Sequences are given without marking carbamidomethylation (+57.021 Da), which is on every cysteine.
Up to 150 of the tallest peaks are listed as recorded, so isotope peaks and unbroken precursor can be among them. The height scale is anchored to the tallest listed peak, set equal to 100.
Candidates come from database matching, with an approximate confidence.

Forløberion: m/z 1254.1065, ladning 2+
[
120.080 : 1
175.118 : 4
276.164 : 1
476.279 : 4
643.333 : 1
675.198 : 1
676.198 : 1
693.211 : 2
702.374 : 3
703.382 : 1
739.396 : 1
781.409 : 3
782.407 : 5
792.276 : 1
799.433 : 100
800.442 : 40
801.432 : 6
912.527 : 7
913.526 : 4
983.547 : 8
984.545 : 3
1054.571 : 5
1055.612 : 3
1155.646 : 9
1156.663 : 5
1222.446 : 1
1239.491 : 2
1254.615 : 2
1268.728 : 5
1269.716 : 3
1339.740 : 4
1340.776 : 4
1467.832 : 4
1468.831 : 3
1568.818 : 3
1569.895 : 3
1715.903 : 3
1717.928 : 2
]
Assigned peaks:
175.118	y1
276.164	y2
476.279	y4
702.374	y6
799.433	y7
912.527	y8
983.547	y9
1054.571	y10
1155.646	y11
1268.728	y12
1339.740	y13
1467.832	y14
1715.903	y16
792.276	b7
1239.491	b11
781.409	y7-H2O
782.407	y7-NH3
1222.446	b11-NH3
120.080	immonium F
703.382	y6 M+1
800.442	y7 M+1
913.526	y8 M+1
984.545	y9 M+1
1468.831	y14 M+1
What it could be:
- VSCSDNEFTQALTAAIPPESLTR (0.99)
Modified residues: only the fixed ones | Chemical formula: C106H171N29O39S | Matched intensity: 85% | Cleavages seen: 13 of 22 | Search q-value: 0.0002 | Protein: MICOS complex subunit Mic60 (Immt, Q3KR86) | Protein positions: 553-575 | Taxon: Rattus norvegicus | Stretches of unproven order: V1-E7, F8-T9, P18-E19, S20-L21

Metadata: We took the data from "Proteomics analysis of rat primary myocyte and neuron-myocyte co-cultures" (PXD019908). The specimen is from Rattus norvegicus. Sample conditions: material: neonatal cardiomyocyte and sympathetic neuron co-culture cells; treatment: co-culture with sympathetic stellate neurons. Peptides were produced with trypsin as the protease. The mass spectrometer was Q Exactive.